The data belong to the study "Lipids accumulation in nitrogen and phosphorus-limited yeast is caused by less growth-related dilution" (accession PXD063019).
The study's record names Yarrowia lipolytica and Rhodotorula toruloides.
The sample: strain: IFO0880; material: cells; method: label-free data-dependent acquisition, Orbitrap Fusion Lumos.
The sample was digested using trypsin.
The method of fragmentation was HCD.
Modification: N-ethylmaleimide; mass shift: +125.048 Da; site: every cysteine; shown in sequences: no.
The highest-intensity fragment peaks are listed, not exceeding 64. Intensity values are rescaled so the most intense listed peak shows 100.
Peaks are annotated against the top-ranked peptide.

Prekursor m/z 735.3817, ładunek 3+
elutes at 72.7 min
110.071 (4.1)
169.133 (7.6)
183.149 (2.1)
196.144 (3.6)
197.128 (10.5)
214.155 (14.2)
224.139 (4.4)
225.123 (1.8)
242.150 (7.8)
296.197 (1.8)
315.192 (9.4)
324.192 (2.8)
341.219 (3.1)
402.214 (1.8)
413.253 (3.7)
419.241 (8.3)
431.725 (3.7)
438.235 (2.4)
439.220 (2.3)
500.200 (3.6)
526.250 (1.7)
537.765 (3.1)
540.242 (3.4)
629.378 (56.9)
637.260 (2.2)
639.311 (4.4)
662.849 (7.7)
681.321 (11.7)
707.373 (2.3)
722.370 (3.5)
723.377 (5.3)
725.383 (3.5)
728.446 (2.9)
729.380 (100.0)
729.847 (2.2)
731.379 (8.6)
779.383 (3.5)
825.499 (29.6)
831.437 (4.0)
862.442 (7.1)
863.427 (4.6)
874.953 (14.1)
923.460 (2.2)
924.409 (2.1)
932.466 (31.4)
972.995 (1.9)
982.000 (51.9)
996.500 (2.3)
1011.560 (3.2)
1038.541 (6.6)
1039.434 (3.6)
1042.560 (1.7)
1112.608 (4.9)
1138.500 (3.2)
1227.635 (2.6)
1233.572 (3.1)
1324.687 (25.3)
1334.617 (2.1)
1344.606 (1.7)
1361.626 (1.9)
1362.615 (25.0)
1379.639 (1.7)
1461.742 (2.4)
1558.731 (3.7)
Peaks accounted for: imm(H) (110.071), internal-PV-CO (169.133), internal-PV (197.128), a2 (214.155), b2-H2O (224.139), b2-NH3 (225.123), b2 (242.150), y5 2+ (315.192), b3-NH3 (324.192), b3 (341.219), y3-NH3 (402.214), y7 2+ (413.253), y3 (419.241), b8-H2O 2+ (431.725), b4-H2O (438.235), b4-NH3 (439.220), internal-PDTGE (500.200), b5-NH3 (526.250), b10-H2O 2+ (537.765), y5 (629.378), y12 2+ (662.849), b13-H2O 2+ (681.321), y13-H2O 2+ (722.370), b7-H2O (725.383), y6 (728.446), precursor-H2O 3+ (729.380), b14-H2O 2+ (729.847), y13 2+ (731.379), b15-H2O 2+ (779.383), y7 (825.499), y15 2+ (831.437), b8-H2O (862.442), b8-NH3 (863.427), y16 2+ (874.953), y17-H2O 2+ (923.460), y17 2+ (932.466), y18-H2O 2+ (972.995), y18 2+ (982.000), y9 (1011.560), y19 2+ (1038.541), y10 (1112.608), y11 (1227.635), b12-NH3 (1233.572), y12 (1324.687), b13-H2O (1361.626), b13-NH3 (1362.615), b13 (1379.639), y13 (1461.742), b15-NH3 (1558.731)
Call: QLVDSSIHPDTGEPVPLPFR, probability 99%
Mods: none
Mass error: -1.8 ppm
Matched intensity: 93%
Residues whose order the peaks leave open: S6-I7, G12-E13, P16-L17, P18-R20